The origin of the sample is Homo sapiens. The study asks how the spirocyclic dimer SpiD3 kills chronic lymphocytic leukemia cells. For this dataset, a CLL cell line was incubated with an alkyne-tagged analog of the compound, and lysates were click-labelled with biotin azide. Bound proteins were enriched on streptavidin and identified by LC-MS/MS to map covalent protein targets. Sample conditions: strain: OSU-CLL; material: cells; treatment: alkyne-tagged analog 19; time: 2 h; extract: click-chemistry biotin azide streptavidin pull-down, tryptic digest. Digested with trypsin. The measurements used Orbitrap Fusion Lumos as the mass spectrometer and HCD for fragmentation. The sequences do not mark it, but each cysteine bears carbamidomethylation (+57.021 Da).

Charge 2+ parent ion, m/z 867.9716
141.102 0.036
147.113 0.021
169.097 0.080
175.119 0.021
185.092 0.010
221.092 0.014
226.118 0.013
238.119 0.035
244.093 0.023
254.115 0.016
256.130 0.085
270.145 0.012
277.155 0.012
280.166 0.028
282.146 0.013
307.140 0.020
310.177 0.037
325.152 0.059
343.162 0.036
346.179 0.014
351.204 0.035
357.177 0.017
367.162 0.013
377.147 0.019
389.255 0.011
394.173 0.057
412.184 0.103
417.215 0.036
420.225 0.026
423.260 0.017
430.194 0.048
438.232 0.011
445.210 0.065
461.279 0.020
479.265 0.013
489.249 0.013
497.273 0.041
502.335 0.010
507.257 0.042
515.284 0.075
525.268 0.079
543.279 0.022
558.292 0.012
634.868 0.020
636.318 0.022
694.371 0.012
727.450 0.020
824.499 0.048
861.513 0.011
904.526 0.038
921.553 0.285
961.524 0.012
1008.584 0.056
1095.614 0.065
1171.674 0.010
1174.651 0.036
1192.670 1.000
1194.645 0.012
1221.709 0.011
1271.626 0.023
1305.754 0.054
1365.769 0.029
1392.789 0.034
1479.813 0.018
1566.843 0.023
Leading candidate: PASSSLPSSPPPQLLTR [high]
Mods: none; Elemental formula: C76H127N21O25; Calculated monoisotopic mass: 1733.9312 Da; Error: -1.5 ppm; Explained intensity: 77%; Cleavages seen: 13 of 16; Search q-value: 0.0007; Protein match: Nuclear pore complex protein Nup88 (NUP88, Q99567); Organism: Homo sapiens
Explained peaks: 175.119 y(1) | 389.255 y(3) | 502.335 y(4) | 727.450 y(6) | 824.499 y(7) | 921.553 y(8) | 461.279 y(8)++ | 1008.584 y(9) | 1095.614 y(10) | 1192.670 y(11) | 1305.754 y(12) | 1392.789 y(13) | 1479.813 y(14) | 1566.843 y(15) | 169.097 b(2) | 256.130 b(3) | 343.162 b(4) | 430.194 b(5) | 543.279 b(6) | 904.526 y(8)-NH3 | 1174.651 y(11)-H2O | 238.119 b(3)-H2O | 325.152 b(4)-H2O | 412.184 b(5)-H2O | 525.268 b(6)-H2O | 141.102 a(2) | 515.284 a(6) | 185.092 PS internal | 226.118 PQ internal | 282.146 SPP internal | 420.225 PPPQ internal